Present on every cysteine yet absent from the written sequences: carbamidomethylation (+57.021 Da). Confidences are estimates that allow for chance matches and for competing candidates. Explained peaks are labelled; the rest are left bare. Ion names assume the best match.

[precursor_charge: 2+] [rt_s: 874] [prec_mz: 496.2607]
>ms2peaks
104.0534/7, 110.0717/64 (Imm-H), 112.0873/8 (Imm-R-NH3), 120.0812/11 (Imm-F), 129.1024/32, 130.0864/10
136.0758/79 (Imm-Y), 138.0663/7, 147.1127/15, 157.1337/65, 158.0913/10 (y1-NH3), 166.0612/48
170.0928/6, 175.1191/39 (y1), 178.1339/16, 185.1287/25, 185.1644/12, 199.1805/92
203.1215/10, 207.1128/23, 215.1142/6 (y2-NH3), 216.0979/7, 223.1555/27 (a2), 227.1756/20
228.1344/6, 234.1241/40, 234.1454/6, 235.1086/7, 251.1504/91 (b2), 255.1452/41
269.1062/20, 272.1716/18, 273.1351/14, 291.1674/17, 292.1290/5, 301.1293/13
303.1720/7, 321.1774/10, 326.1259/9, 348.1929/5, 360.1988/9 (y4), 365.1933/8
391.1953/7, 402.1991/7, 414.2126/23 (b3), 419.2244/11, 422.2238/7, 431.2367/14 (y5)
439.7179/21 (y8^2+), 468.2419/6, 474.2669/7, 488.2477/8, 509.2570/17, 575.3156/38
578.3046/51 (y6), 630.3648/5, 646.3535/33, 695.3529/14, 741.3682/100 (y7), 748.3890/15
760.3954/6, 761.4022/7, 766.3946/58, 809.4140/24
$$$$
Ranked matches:
1. LHYFAGAGR, probability 0.99
Modifications: none
Formula: C46H66N14O11
Mass error: +3.3 ppm
Share of listed intensity explained: 38%
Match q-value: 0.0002
Protein match: Uncharacterized protein (CHLRE_16g682725v5, A8JBB4)
Probably co-isolated: LIASVSTSSK [z=2] - 147.11 is y1 | 227.18 is b2 | 234.15 is y2 | 321.18 is y3 | 422.22 is y4 | 509.26 is y5 | 695.35 is y7 | 766.39 is y8

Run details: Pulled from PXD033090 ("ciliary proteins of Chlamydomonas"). Source organism: Chlamydomonas reinhardtii. Conditions of this sample: strain: 21gr (CC-1690, mt+); genotype: wild type; material: cilia. Digestion: trypsin. For these measurements the instrument was Q Exactive HF and fragmentation was done by HCD.